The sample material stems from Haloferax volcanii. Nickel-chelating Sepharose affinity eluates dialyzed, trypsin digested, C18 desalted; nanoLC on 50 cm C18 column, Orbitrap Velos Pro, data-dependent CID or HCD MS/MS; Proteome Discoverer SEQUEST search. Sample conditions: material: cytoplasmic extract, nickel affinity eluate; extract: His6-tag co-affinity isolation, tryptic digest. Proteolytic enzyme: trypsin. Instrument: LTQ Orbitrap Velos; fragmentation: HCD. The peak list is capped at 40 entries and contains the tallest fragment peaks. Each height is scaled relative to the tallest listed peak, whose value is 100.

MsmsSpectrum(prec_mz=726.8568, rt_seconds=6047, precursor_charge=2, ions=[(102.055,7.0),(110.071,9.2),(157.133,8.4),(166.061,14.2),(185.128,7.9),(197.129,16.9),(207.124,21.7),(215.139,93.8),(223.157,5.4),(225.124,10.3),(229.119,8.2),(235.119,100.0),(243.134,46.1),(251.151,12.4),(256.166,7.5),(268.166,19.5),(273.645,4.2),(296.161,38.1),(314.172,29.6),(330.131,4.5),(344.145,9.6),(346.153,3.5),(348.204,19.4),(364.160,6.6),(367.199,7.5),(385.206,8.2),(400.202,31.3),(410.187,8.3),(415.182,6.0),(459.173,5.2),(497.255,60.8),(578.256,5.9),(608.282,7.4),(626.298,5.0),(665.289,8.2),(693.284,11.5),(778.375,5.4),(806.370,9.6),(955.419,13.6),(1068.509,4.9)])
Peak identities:
y(3) +HLM	400.20
y(4) +P	497.26
y(5) +E	626.30
y(8) +DDV	955.42
y(9) +I	1068.51
b(2) +EL	243.13
b(3) +A	314.17
b(4) +A	385.21
y(5)-H2O	608.28
b(2)-H2O	225.12
b(3)-H2O	296.16
b(4)-H2O	367.20
a(1)	102.06
a(2)	215.14
int(LA-CO)	157.13
int(LA)	185.13
int(PH-CO)	207.12
int(HL-CO)	223.16
int(ID)	229.12
int(PH)	235.12
int(HL)	251.15
int(LAA)	256.17
int(DDV)	330.13
int(IDD)	344.15
int(EPH-H2O)	346.15
int(PHL)	348.20
int(EPH)	364.16
int(AIDD)	415.18
int(DDVE)	459.17
imm H	110.07
Best candidate: ELAAIDDVEPHLM [99%]
Modified residues: none
Calculated mass: 1451.6966 Da
Precursor mass error: +1.7 ppm
Intensity explained: 85%
Bond coverage: 7 of 12
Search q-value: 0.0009
Order not fixed by the main ion series: E1-L2, D6-V8, H11-M13